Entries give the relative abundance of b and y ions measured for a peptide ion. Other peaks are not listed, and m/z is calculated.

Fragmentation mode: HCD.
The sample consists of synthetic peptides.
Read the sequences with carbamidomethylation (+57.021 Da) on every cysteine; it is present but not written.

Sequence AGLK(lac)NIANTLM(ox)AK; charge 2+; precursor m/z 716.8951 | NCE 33
147.113 216 y1+
218.150 212 y2+
242.150 262 b3+
365.185 366 y3+
442.266 244 b4+
478.264 217 b9++
478.269 217 y4+
556.309 138 b5+
579.317 154 y5+
596.324 62 y10++
669.393 140 b6+
693.360 363 y6+
764.397 999 y7+
877.481 353 y8+
991.524 800 y9+
1191.640 158 y10+

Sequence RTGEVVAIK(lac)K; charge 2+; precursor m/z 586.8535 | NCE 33
147.113 27 y1+
347.229 46 y2+
460.313 25 y3+
531.350 49 y4+
630.419 54 y5+
642.357 999 b6+
729.487 37 y6+
858.529 14 y7+
915.551 50 y8+
1016.599 55 y9+
1026.594 10 b9+

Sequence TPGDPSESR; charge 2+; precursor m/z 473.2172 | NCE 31
175.119 999 y1+
199.108 158 b2+
256.129 48 b3+
262.151 163 y2+
288.143 85 y5++
345.656 20 y6++
371.156 217 b4+
391.194 49 y3+
422.693 873 y8++
478.226 45 y4+
555.241 21 b6+
575.278 839 y5+
684.284 6 b7+
690.305 74 y6+
747.327 349 y7+
771.316 151 b8+
844.380 49 y8+

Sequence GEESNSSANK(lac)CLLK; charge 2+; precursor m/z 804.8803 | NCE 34
147.113 435 y1+
187.071 999 b2+
260.197 255 y2+
316.114 169 b3+
373.281 160 y3+

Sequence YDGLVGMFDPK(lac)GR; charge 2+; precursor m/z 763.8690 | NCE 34
175.119 151 y1+
232.140 34 y2+
279.098 182 b2+
336.119 510 b3+
449.203 74 b4+
529.309 999 y4+
548.271 11 b5+
644.336 71 y5+
791.405 139 y6+
922.445 91 y7+
979.467 726 y8+
1078.535 326 y9+
1191.619 12 y10+
1248.641 37 y11+
1363.667 24 y12+

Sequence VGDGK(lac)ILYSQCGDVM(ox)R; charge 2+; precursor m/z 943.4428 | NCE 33
175.119 559 y1+
322.154 75 y2+
421.223 277 y3+
593.271 155 y5+
1350.636 999 b12+

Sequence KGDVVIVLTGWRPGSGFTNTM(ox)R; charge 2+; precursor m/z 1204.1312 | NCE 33
175.119 999 y1+
301.151 269 b3+
400.219 516 b4+
499.287 780 b5+
612.372 746 b6+
711.440 647 b7+
824.524 340 b8+
925.572 123 b9+
982.593 126 b10+
1083.489 134 y10+
1324.774 394 b12+

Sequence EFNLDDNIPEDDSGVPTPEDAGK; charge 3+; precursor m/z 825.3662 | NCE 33
147.113 135 y1+
204.134 69 y2+
275.171 106 y3+
277.118 38 b2+
308.650 58 y6++
390.198 118 y4+
391.161 77 b3+
407.701 126 y8++
504.245 32 b4+
519.241 24 y5+
616.294 805 y6+
619.272 22 b5+
717.341 95 y7+
757.336 47 y15++
814.394 999 y8+
848.342 49 b7+
913.463 37 y9+
961.426 175 b8+
970.484 48 y10+
1057.516 33 y11+
1099.490 32 y21++
1287.570 27 y13+
1513.665 35 y15+

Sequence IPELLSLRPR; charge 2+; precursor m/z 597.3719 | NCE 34
175.119 172 y1+
211.144 74 b2+
272.172 67 y2+
314.698 6 y5++
340.187 170 b3+
371.240 10 y6++
427.782 144 y7++
453.271 75 b4+
492.303 57 y8++
540.830 999 y9++
566.355 16 b5+
628.389 105 y5+
653.387 6 b6+
741.473 98 y6+
854.557 67 y7+
922.572 33 b8+
983.600 88 y8+
1019.625 14 b9+
1080.652 63 y9+

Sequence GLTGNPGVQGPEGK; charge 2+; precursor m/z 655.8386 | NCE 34
147.113 494 y1+
171.113 86 b2+
204.134 23 y2+
272.160 44 b3+
329.182 16 b4+
487.251 28 y5+
627.328 999 y13++
868.452 27 y9+
881.448 129 b10+
978.500 24 b11+
1107.543 62 b12+

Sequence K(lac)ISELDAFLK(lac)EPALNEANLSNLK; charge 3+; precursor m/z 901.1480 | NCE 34
147.113 105 y1+
201.123 49 b3++
260.197 40 y2+
314.207 307 b2+
374.240 88 y3+
401.239 78 b3+
461.272 244 y4+
530.282 122 b4+
574.356 93 y5+
642.351 221 y12++
643.366 102 b5+
688.399 193 y6+
758.393 123 b6+
758.401 123 b12++
759.436 194 y7+
829.430 222 b7+
888.479 172 y8+
976.499 366 b8+
1002.521 466 y9+
1089.583 190 b9+
1115.605 245 y10+
1186.643 140 y11+
1283.695 999 y12+
1412.738 144 y13+
1612.854 39 y14+

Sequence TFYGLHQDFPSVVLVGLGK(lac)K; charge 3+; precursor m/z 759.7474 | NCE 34
147.113 115 y1+
249.123 147 b2+
347.229 176 y2+
404.250 399 y3+
412.187 23 b3+
469.208 19 b4+
481.722 16 b8++
517.334 173 y4+
555.256 30 b9++
574.356 999 y5+
603.783 41 b10++
647.299 50 b11++
673.424 667 y6+
696.833 31 b12++
719.351 97 b6+
786.508 508 y7+
847.410 64 b7+
885.577 357 y8+
962.437 233 b8+
984.645 74 y9+
1015.060 21 y18++
1071.677 79 y10+
1109.505 537 b9+
1168.730 79 y11+
1293.590 133 b11+
1392.658 122 b12+
1430.825 16 y13+
1491.727 93 b13+

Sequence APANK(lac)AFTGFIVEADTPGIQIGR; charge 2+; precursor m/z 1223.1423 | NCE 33
169.097 146 b2+
175.119 125 y1+
232.140 141 y2+
240.134 75 b3+
345.224 81 y3+
354.177 197 b4+
473.283 128 y4+
554.293 468 b5+
586.367 29 y5+
625.330 187 b6+
643.389 58 y6+
740.441 519 y7+
772.399 88 b7+
841.489 999 y8+
873.446 32 b8+
930.462 21 b18++
930.468 21 b9+
956.516 144 y9+
1027.553 313 y10+
1046.557 36 y19++
1077.536 46 b10+
1156.596 354 y11+
1190.620 28 b11+
1255.664 438 y12+
1289.689 25 b12+
1368.748 289 y13+
1515.817 174 y14+
1572.838 492 y15+
1673.886 396 y16+
1820.954 270 y17+
1891.991 224 y18+